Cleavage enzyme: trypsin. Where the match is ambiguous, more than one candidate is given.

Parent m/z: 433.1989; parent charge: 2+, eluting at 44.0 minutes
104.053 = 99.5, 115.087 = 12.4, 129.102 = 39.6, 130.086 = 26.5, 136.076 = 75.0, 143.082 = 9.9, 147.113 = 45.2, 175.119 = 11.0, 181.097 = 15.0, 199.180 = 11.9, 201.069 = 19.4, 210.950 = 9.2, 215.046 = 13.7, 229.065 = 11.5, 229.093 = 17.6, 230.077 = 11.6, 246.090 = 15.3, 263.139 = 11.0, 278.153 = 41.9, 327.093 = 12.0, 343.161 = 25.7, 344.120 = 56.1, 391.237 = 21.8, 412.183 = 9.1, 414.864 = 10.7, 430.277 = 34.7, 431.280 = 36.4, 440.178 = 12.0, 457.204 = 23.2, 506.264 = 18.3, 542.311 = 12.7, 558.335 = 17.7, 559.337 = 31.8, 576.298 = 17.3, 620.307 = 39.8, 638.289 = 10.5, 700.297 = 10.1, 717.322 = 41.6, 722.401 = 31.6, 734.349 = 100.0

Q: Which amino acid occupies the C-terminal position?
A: It is lysine (K).

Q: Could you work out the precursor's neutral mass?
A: Neutral mass = 2 × (m/z − 1.00728) = 864.383 Da.

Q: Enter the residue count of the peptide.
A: Length: 7 residues.

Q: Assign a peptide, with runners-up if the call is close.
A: MNNDLMK
Estimated confidence: confident, 99%

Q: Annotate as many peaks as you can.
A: 734.349 -> y6; 104.053 -> Imm-M; 344.120 -> int. NND; 147.113 -> y1; 278.153 -> y2; 717.322 -> y6-NH3; 620.307 -> y5; 129.102 -> y1-H2O; 130.086 -> y1-NH3; 343.161 -> int. NDL; 457.204 -> int. NNDL; 391.237 -> y3; 506.264 -> y4; 229.093 -> int. NN; 246.090 -> b2; 230.077 -> int. ND; 229.065 -> b2-NH3

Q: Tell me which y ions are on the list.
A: y1, y2, y3, y4, y5 and y6.

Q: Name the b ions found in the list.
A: b2.

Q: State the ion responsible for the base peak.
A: The peak at m/z 734.349 belongs to y6, i.e. the last 6 residues (NNDLMK), charge 1+.